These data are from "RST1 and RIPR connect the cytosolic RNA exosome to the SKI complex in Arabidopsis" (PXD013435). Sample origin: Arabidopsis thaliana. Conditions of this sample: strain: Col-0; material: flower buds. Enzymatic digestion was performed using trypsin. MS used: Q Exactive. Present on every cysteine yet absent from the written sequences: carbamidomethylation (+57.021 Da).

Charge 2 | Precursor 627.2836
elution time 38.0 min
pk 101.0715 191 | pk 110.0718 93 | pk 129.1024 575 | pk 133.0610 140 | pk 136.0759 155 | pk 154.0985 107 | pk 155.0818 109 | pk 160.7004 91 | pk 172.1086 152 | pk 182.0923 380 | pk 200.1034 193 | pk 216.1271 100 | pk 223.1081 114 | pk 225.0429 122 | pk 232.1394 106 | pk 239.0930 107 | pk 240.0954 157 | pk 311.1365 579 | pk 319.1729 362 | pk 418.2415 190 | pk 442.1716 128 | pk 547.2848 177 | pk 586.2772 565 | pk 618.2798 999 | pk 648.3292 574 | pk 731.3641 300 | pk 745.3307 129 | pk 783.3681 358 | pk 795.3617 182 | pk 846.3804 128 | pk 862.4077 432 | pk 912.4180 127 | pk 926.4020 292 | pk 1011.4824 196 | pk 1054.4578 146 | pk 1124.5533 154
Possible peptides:
- QAQMM(ox)TEVSGR (near certain)
Formula: C48H84N16O19S2
Precursor error: -1.1 ppm
Matched intensity: 60%
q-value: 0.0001
Measured neutral mass: 1252.553 Da
Order not shown by the fragments: Q1-A2, G10-R11
Peaks accounted for:
- 232.1394: y2
- 319.1729: y3
- 418.2415: y4
- 547.2848: y5
- 648.3292: y6
- 795.3617: y7
- 926.4020: y8
- 1054.4578: y9
- 200.1034: b2
- 731.3641: y7-64
- 862.4077: y8-64
- 182.0923: b2-18
- 311.1365: b3-17
- 442.1716: b4-17
- 101.0715: a1
- 172.1086: a2
- 618.2798: prec-18^2